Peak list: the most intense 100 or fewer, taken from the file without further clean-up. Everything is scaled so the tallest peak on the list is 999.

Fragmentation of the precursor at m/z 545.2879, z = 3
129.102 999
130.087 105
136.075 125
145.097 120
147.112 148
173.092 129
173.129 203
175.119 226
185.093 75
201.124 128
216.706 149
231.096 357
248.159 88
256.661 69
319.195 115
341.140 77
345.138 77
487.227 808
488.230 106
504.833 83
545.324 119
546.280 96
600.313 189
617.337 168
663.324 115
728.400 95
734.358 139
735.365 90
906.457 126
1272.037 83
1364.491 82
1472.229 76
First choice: SRQDIKTAAGTGEATK
How sure: high, 99%
Close rivals: none found
Mods: none
Chemical formula: C66H116N22O26
Calculated mass: 1632.8431 Da
Precursor error: -0.8 ppm
Explained intensity: 58%
Bond coverage: 8 of 15
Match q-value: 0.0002
Measured neutral mass: 1632.842 Da
Order taken from the database: S1-D4, T7-A8, G10-E13
Annotated peaks:
147.112: y1+
248.159: y2+
319.195: y3+
663.324: y7+
734.358: y8+
906.457: y10+
487.227: b4+
600.313: b5+
728.400: b6+
129.102: y1-H2O+
130.087: y1-NH3+
345.138: int. GTGE
488.230: b4+ isotope
735.365: y8+ isotope

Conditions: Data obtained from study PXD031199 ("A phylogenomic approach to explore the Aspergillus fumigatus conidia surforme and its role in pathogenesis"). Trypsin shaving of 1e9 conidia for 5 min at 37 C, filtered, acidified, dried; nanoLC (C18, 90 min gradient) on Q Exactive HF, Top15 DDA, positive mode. Protease used: trypsin. The instrument was Q Exactive HF.